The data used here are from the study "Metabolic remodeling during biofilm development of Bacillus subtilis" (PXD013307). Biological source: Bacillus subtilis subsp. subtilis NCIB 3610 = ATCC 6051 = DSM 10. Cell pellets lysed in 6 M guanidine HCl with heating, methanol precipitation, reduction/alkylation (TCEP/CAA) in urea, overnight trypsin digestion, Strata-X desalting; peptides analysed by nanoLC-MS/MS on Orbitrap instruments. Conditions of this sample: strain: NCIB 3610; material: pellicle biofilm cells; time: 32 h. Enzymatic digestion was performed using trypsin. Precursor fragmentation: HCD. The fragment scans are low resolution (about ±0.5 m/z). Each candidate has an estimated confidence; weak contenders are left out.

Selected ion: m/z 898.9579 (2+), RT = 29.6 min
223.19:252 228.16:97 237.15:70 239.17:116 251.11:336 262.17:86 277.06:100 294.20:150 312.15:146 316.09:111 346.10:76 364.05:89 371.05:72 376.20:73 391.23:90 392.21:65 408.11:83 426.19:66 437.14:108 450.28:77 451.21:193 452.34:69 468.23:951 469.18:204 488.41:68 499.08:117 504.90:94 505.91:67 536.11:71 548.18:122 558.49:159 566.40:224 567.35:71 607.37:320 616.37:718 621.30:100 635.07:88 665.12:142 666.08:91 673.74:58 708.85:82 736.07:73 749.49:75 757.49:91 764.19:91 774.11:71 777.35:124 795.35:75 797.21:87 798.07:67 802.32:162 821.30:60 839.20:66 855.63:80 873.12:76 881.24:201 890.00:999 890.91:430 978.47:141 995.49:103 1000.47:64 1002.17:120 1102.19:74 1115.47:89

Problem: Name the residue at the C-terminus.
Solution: R = arginine.

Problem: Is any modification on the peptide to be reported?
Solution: No modifications to list.

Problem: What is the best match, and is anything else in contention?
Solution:
- SYLSDVHAEVIDHRR: highly likely

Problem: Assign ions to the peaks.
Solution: 223.19 [a2+], 251.11 [b2+], 346.10 [b3-H2O+], 364.05 [b3+], 437.14 [b8++], 450.28 [y3-H2O+], 451.21 [b4+], 452.34 [b4+ isotope], 468.23 [y3+], 469.18 [y3+ isotope], 548.18 [b5-H2O+], 607.37 [y10-H2O++], 616.37 [y10++], 673.74 [y11++], 774.11 [y13++], 777.35 [y6-H2O+], 795.35 [y6+], 802.32 [b7+], 855.63 [y14++], 890.00 [parent-H2O++], 978.47 [y8-NH3+], 995.49 [y8+]

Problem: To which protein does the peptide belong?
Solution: 5-amino-6-(5-phospho-D-ribitylamino)uracil phosphatase YitU (yitU, P70947), residues 166 to 180.